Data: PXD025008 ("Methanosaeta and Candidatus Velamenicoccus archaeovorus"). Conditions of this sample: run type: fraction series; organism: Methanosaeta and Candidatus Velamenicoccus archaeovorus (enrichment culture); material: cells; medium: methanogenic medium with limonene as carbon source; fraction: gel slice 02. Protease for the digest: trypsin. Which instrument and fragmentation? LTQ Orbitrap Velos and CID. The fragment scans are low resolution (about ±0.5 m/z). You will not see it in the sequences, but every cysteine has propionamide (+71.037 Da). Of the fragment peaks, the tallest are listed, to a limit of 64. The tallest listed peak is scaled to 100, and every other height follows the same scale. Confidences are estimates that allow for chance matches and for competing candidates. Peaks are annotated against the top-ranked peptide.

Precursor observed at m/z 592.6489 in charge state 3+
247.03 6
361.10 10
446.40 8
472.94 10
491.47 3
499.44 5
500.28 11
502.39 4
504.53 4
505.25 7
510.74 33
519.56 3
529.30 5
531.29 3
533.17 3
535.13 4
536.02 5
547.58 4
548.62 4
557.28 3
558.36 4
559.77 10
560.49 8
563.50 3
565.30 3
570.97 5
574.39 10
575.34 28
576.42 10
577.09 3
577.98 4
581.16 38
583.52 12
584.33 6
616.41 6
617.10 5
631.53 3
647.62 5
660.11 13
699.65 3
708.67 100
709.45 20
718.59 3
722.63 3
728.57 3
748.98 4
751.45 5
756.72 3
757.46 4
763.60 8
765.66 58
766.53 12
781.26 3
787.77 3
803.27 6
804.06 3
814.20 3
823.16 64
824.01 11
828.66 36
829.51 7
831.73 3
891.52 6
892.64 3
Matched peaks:
502.39,y4
631.53,y5
891.52,y7
446.40,y7²⁺
559.77,y9²⁺
616.41,y10²⁺
660.11,y11²⁺
708.67,y12²⁺
472.94,y12³⁺
765.66,y13²⁺
823.16,y14²⁺
247.03,b2
361.10,b3
757.46,b7
510.74,y8²⁺ or y13³⁺
892.64,y7 isotope
Proposed peptide: MDNPSIVKPYELITR - 99%
Modifications: none; Calculated monoisotopic mass: 1774.9288 Da; Error: -2.2 ppm; Explained intensity: 50%; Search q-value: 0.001